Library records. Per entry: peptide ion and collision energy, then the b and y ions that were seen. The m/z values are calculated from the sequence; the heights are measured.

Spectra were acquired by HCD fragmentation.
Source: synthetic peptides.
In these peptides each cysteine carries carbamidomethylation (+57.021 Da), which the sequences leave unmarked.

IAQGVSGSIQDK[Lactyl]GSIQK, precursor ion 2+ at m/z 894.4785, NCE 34
m/z 147.113, Int. 326 "y1"; m/z 185.128, Int. 128 "b2";
m/z 275.171, Int. 147 "y2"; m/z 313.187, Int. 152 "b3";
m/z 370.208, Int. 167 "b4"; m/z 469.277, Int. 96 "b5";
m/z 475.287, Int. 170 "y4"; m/z 532.309, Int. 388 "y5";
m/z 732.425, Int. 439 "y6"; m/z 821.426, Int. 165 "b16++";
m/z 847.452, Int. 349 "y7"; m/z 975.511, Int. 312 "y8";
m/z 1088.595, Int. 200 "y9"; m/z 1175.627, Int. 218 "y10";
m/z 1232.648, Int. 377 "y11"; m/z 1319.680, Int. 999 "y12";
m/z 1418.749, Int. 162 "y13"; m/z 1475.770, Int. 368 "y14"

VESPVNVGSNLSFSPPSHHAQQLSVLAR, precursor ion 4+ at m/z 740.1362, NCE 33
m/z 175.119, Int. 165 "y1"; m/z 229.118, Int. 291 "b2";
m/z 316.150, Int. 85 "b3"; m/z 514.283, Int. 105 "y14+++";
m/z 545.341, Int. 70 "y5"; m/z 561.823, Int. 39 "y10++";
m/z 592.316, Int. 31 "y16+++"; m/z 626.314, Int. 37 "b6";
m/z 630.352, Int. 72 "y11++"; m/z 658.425, Int. 35 "y6";
m/z 722.394, Int. 237 "y13++"; m/z 725.383, Int. 34 "b7";
m/z 770.921, Int. 999 "y14++"; m/z 814.437, Int. 363 "y15++";
m/z 887.971, Int. 222 "y16++"; m/z 914.542, Int. 70 "y8";
m/z 931.487, Int. 386 "y17++"; m/z 983.479, Int. 65 "b10";
m/z 985.579, Int. 128 "y9"; m/z 1045.051, Int. 39 "y19++";
m/z 1088.567, Int. 36 "y20++"; m/z 1117.077, Int. 153 "y21++";
m/z 1122.638, Int. 118 "y10"; m/z 1166.611, Int. 65 "y22++";
m/z 1223.633, Int. 56 "y23++"; m/z 1259.697, Int. 44 "y11";
m/z 1443.781, Int. 79 "y13"; m/z 1540.834, Int. 56 "y14"

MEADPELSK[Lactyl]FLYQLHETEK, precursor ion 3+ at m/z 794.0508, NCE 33
m/z 147.113, Int. 154 "y1"; m/z 261.090, Int. 999 "b2";
m/z 276.155, Int. 73 "y2"; m/z 332.127, Int. 208 "b3";
m/z 377.203, Int. 166 "y3"; m/z 447.154, Int. 196 "b4";
m/z 506.246, Int. 210 "y4"; m/z 643.305, Int. 416 "y5";
m/z 754.393, Int. 38 "y11++"; m/z 756.389, Int. 335 "y6";
m/z 786.334, Int. 56 "b7"; m/z 797.909, Int. 31 "y12++";
m/z 854.451, Int. 97 "y13++"; m/z 884.447, Int. 245 "y7";
m/z 918.973, Int. 39 "y14++"; m/z 967.499, Int. 401 "y15++";
m/z 1047.510, Int. 601 "y8"; m/z 1060.531, Int. 39 "y17++";
m/z 1125.052, Int. 29 "y18++"; m/z 1160.595, Int. 351 "y9";
m/z 1307.663, Int. 495 "y10"; m/z 1507.779, Int. 167 "y11";
m/z 1594.811, Int. 287 "y12"; m/z 1707.895, Int. 68 "y13";
m/z 1836.938, Int. 29 "y14"

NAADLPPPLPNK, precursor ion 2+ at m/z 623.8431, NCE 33
m/z 147.113, Int. 219 "y1"; m/z 186.087, Int. 983 "b2";
m/z 257.124, Int. 999 "b3"; m/z 485.235, Int. 236 "b5";
m/z 762.451, Int. 732 "y7"; m/z 990.562, Int. 281 "y9";
m/z 1061.599, Int. 96 "y10"; m/z 1132.636, Int. 31 "y11"

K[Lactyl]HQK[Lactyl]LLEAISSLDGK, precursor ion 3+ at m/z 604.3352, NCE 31
m/z 147.113, Int. 999 "y1"; m/z 204.134, Int. 550 "y2";
m/z 319.161, Int. 729 "y3"; m/z 333.682, Int. 550 "b4++";
m/z 338.182, Int. 346 "b2"; m/z 390.224, Int. 872 "b5++";
m/z 395.719, Int. 83 "y8++"; m/z 432.245, Int. 304 "y4";
m/z 446.766, Int. 72 "b6++"; m/z 466.241, Int. 69 "b3";
m/z 511.287, Int. 286 "b7++"; m/z 519.277, Int. 510 "y5";
m/z 546.806, Int. 52 "b8++"; m/z 573.324, Int. 39 "y11++";
m/z 606.309, Int. 866 "y6"; m/z 666.357, Int. 666 "b4";
m/z 719.393, Int. 539 "y7"; m/z 779.441, Int. 695 "b5";
m/z 790.430, Int. 893 "y8"; m/z 892.525, Int. 289 "b6";
m/z 919.473, Int. 479 "y9"; m/z 1021.568, Int. 98 "b7";
m/z 1032.557, Int. 121 "y10"; m/z 1092.605, Int. 330 "b8"

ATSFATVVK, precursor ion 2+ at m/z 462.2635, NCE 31
m/z 147.113, Int. 329 "y1"; m/z 173.092, Int. 583 "b2";
m/z 246.181, Int. 196 "y2"; m/z 332.705, Int. 20 "y6++";
m/z 345.250, Int. 122 "y3"; m/z 407.193, Int. 115 "b4";
m/z 426.745, Int. 48 "y8++"; m/z 446.297, Int. 242 "y4";
m/z 517.334, Int. 502 "y5"; m/z 579.277, Int. 7 "b6";
m/z 664.403, Int. 392 "y6"; m/z 678.346, Int. 14 "b7";
m/z 751.435, Int. 999 "y7"; m/z 777.414, Int. 4 "b8";
m/z 852.483, Int. 100 "y8"

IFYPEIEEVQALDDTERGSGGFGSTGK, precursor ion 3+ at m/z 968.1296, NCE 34
m/z 147.113, Int. 461 "y1"; m/z 204.134, Int. 231 "y2";
m/z 261.160, Int. 999 "b2"; m/z 735.826, Int. 169 "y15++";
m/z 792.368, Int. 184 "y16++"; m/z 827.887, Int. 194 "y17++";
m/z 891.916, Int. 268 "y18++"; m/z 1005.972, Int. 209 "y20++";
m/z 1070.493, Int. 282 "y21++"; m/z 1127.035, Int. 389 "y22++";
m/z 1240.083, Int. 759 "y24++"; m/z 1240.592, Int. 785 "y13";
m/z 1355.619, Int. 246 "y14"; m/z 1470.646, Int. 203 "y15";
m/z 1583.730, Int. 243 "y16"

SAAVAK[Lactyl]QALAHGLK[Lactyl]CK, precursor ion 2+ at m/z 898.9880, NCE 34
m/z 147.113, Int. 115 "y1"; m/z 159.076, Int. 318 "b2";
m/z 230.114, Int. 999 "b3"; m/z 329.182, Int. 438 "b4";
m/z 400.219, Int. 460 "b5"; m/z 499.776, Int. 85 "y8++";
m/z 600.335, Int. 159 "b6"; m/z 620.344, Int. 48 "y4";
m/z 677.365, Int. 99 "y5"; m/z 728.394, Int. 61 "b7";
m/z 799.431, Int. 110 "b8"; m/z 912.515, Int. 35 "b9";
m/z 1120.611, Int. 57 "b11"; m/z 1177.632, Int. 81 "b12";
m/z 1290.716, Int. 66 "b13"; m/z 1490.833, Int. 56 "b14"

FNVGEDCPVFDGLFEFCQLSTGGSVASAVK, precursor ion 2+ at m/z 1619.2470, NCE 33
m/z 147.113, Int. 158 "y1"; m/z 246.181, Int. 181 "y2";
m/z 262.119, Int. 731 "b2"; m/z 317.218, Int. 235 "y3";
m/z 361.187, Int. 170 "b3"; m/z 404.250, Int. 541 "y4";
m/z 475.287, Int. 622 "y5"; m/z 547.251, Int. 131 "b5";
m/z 574.356, Int. 239 "y6"; m/z 661.388, Int. 174 "y7";
m/z 662.278, Int. 147 "b6"; m/z 718.409, Int. 175 "y8";
m/z 775.431, Int. 621 "y9"; m/z 822.309, Int. 115 "b7";
m/z 876.479, Int. 402 "y10"; m/z 963.511, Int. 999 "y11";
m/z 1018.430, Int. 99 "b9"; m/z 1076.595, Int. 338 "y12";
m/z 1204.653, Int. 159 "y13"; m/z 1364.684, Int. 326 "y14";
m/z 1511.752, Int. 270 "y15"; m/z 1640.795, Int. 199 "y16";
m/z 1787.863, Int. 220 "y17"; m/z 1957.969, Int. 146 "y19"